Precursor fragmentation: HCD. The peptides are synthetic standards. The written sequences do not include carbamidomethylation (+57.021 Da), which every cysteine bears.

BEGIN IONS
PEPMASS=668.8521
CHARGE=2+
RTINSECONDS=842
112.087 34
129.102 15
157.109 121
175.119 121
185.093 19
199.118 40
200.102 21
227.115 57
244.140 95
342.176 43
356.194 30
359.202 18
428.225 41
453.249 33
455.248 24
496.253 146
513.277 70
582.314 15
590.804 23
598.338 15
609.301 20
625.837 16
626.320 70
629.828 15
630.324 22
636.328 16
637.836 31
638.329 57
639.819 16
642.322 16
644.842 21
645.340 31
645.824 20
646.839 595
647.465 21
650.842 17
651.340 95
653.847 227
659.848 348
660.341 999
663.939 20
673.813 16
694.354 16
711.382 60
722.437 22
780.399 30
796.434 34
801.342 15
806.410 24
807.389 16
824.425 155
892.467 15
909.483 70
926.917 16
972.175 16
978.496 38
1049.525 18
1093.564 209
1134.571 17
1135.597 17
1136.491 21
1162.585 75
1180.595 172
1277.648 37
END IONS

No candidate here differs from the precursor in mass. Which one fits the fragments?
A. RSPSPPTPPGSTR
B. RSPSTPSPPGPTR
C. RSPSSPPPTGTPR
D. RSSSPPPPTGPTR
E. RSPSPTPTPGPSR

It is E, RSPSPTPTPGPSR. Matches among the b and y ions: 9 for A, 12 for B, 10 for C, 7 for D and 16 for E.

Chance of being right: 99%
Peak identities: Imm-R-NH3 at 112.087, y1-H2O at 157.109, y1 at 175.119, internal SP at 185.093, b2-NH3 at 227.115, b2 at 244.140, y3-NH3 at 342.176, y7 2+ at 356.194, y3 at 359.202, b4 at 428.225, y9 2+ at 455.248, y5-NH3 at 496.253, y5 at 513.277, y12 2+ at 590.804, b6-NH3 at 609.301, b6 at 626.320, parent-H2O 2+ at 659.848, parent-NH3 2+ at 660.341, y7-NH3 at 694.354, y7 at 711.382, a8 at 796.434, b8-H2O at 806.410, b8-NH3 at 807.389, b8 at 824.425, y9-NH3 at 892.467, y9 at 909.483, b10 at 978.496, y11 at 1093.564, b12 at 1162.585, y12 at 1180.595